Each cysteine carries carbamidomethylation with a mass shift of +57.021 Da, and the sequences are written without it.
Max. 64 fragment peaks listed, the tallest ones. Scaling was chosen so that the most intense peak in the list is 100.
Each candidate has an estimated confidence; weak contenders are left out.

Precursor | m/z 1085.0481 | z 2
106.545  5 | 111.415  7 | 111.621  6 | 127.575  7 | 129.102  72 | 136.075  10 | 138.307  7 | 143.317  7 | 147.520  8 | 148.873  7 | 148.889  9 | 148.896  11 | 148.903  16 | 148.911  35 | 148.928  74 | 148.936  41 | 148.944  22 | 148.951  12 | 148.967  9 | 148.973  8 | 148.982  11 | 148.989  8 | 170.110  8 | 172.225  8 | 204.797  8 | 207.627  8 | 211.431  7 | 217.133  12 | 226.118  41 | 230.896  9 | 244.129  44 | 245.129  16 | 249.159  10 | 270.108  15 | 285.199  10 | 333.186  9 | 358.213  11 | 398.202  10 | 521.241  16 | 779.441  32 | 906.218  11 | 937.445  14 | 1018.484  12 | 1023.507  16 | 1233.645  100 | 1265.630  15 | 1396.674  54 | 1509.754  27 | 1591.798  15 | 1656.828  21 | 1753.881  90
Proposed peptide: ATDKPFLM(+31.99)PIEDVFSITGR - 40%
Precursor neutral mass: 2168.082 Da
Peak annotations: 333.186 y3+, 779.441 y7+, 1023.507 y9+, 1233.645 y11+, 1396.674 y12+, 1509.754 y13+, 1656.828 y14+, 1753.881 y15+, 270.108 b3-H2O+, 398.202 b4-H2O+, 358.213 internal PFL, 521.241 internal PFLM(+31.99)

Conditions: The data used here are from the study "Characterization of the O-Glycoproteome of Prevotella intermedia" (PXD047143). The sample material stems from Prevotella intermedia ATCC 25611 = DSM 20706. Conditions of this sample: strain: ATCC 25611. The digesting enzyme was trypsin. MS/MS acquired on Orbitrap Fusion Lumos.